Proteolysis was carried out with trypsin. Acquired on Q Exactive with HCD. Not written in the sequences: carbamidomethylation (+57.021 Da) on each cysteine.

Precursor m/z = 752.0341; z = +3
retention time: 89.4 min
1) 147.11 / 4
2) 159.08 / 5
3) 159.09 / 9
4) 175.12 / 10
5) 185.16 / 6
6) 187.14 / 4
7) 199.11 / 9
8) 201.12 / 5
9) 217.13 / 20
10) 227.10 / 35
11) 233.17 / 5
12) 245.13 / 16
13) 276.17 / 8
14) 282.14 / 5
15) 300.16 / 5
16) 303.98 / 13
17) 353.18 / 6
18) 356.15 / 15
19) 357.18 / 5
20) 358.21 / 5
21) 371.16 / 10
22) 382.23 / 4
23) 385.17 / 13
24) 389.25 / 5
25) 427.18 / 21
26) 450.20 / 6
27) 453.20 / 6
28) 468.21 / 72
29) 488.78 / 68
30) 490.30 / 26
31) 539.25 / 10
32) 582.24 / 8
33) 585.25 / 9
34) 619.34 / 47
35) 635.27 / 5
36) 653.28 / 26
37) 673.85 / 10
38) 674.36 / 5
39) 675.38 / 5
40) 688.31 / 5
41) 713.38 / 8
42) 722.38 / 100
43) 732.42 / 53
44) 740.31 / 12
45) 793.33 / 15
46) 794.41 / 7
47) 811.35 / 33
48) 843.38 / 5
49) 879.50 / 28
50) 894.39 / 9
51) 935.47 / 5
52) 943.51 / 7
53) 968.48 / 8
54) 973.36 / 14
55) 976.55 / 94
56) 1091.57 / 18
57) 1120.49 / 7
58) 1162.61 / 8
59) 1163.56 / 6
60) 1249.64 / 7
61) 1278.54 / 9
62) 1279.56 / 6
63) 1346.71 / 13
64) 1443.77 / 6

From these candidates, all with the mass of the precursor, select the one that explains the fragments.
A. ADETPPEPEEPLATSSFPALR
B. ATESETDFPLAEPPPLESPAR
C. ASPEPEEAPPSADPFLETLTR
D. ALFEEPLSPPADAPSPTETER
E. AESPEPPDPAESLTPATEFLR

C, sequence ASPEPEEAPPSADPFLETLTR. Series b and y, matched ions: 2 for A, 1 for B, 21 for C, 1 for D and 4 for E.

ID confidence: firm
Annotation: b2 (159.08), y1 (175.12), internal-PE-CO (199.11), internal-PF-CO (217.13), internal-PE (227.10), internal-PF (245.13), y2 (276.17), internal-PPS (282.14), internal-APPS (353.18), internal-EPE (356.15), a4 (357.18), y6-NH3^2 (358.21), internal-PSAD (371.16), b4 (385.17), y3 (389.25), internal-PEEA (427.18), internal-PEPE (453.20), internal-PPSAD (468.21), y8^2 (488.78), y4 (490.30), internal-PEPEE (582.24), y5 (619.34), internal-PEPEEA (653.28), y12^2 (673.85), y13-H2O^2 (713.38), y13^2 (722.38), y6 (732.42), b7 (740.31), b8-H2O (793.33), b8 (811.35), y7 (879.50), y17^2 (935.47), y8 (976.55), y9 (1091.57), y10 (1162.61), y11 (1249.64), b13 (1278.54), y12 (1346.71)